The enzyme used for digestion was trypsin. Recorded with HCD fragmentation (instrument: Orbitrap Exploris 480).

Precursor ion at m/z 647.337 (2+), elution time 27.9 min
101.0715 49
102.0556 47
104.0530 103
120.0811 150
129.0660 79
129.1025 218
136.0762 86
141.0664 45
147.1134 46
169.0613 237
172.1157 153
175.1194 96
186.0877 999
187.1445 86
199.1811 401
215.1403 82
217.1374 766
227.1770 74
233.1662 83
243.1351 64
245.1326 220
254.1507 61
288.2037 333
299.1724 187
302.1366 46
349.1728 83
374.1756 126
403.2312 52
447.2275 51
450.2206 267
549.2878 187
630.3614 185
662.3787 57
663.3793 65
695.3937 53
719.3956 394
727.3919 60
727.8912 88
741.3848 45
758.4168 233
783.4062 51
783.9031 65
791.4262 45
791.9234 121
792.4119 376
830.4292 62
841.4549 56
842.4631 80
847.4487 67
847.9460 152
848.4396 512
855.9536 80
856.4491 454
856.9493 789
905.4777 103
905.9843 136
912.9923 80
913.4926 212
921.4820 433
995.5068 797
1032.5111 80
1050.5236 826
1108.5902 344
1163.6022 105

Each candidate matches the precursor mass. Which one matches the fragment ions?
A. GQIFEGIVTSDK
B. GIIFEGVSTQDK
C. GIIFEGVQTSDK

Answer: A (GQIFEGIVTSDK).

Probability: 99%
Fragment annotation:
  101.0715 immonium Q
  102.0556 immonium E
  120.0811 immonium F
  129.1025 y1-H2O+
  147.1134 y1+
  169.0613 b2-NH3+
  186.0877 b2+
  299.1724 b3+
  349.1728 y3+
  447.2275 internal IFEG
  450.2206 y4+
  549.2878 y5+
  662.3787 y6+
  719.3956 y7+
  830.4292 y8-H2O+
  848.4396 y8+
  995.5068 y9+
  1108.5902 y10+
Probable second peptide in the scan: MIEYQNLDIR, charge 2, m/z 647.83; its peaks: y1+ 175.1194, b2+ 245.1326, y2+ 288.2037, b3+ 374.1756, y3+ 403.2312, y5+ 630.3614, y6+ 758.4168, y7+ 921.4820, y8+ 1050.5236, y9+ 1163.6022